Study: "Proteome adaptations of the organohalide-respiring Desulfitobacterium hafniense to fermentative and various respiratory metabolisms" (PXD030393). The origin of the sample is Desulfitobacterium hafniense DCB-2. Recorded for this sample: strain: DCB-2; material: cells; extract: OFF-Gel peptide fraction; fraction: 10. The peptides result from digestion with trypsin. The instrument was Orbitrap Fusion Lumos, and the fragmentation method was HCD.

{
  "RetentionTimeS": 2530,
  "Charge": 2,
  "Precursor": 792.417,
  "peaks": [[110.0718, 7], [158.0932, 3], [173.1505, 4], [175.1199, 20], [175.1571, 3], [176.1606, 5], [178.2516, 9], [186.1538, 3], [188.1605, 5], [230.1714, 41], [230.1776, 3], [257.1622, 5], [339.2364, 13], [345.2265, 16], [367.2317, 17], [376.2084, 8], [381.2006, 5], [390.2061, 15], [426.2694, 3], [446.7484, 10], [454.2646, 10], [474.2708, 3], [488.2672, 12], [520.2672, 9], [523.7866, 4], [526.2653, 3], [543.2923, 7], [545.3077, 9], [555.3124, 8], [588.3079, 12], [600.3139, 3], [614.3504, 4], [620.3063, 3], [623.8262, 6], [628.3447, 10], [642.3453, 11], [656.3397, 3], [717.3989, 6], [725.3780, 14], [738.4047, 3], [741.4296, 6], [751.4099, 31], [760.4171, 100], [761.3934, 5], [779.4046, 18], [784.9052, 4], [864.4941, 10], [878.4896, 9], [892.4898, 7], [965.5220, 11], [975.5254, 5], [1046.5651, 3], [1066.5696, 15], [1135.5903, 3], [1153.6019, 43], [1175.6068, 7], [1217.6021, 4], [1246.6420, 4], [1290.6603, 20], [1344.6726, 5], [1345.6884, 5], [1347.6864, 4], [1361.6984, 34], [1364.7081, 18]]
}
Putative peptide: (tmt)-HSTSHLM(ox)AEAVR
Estimated confidence: confident, 99%
Mods: a TMT 6/10/11-plex tag on the N-terminus and oxidation on M7
Matched intensity: 68%
Bond coverage: 10 of 11
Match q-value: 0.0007
Measured neutral mass: 1582.819 Da
Order not fixed by the main ion series: A10-V11
Peak annotations:
110.07 Imm-H
158.09 y1-NH3
175.12 y1
230.17 intact tag
257.16 y2-NH3
339.24 a1
345.23 y3
367.23 b1
426.27 a2
446.75 b6(2+)
454.26 b2
474.27 y4
520.27 b7(2+)
545.31 y5
555.31 b3
614.35 a4
620.31 b9(2+)
628.34 y6-CH4SO
642.35 b4
741.43 y7-CH4SO
751.41 a5
760.42 prec-CH4SO(2+)
761.39 b5-H2O
779.40 b5
864.49 a6
878.49 y8-CH4SO
892.49 b6
965.52 y9-CH4SO
975.53 b7-CH4SO
1046.57 b8-CH4SO
1066.57 y10-CH4SO
1153.60 y11-CH4SO
1175.61 b9-CH4SO
1217.60 y11
1246.64 b10-CH4SO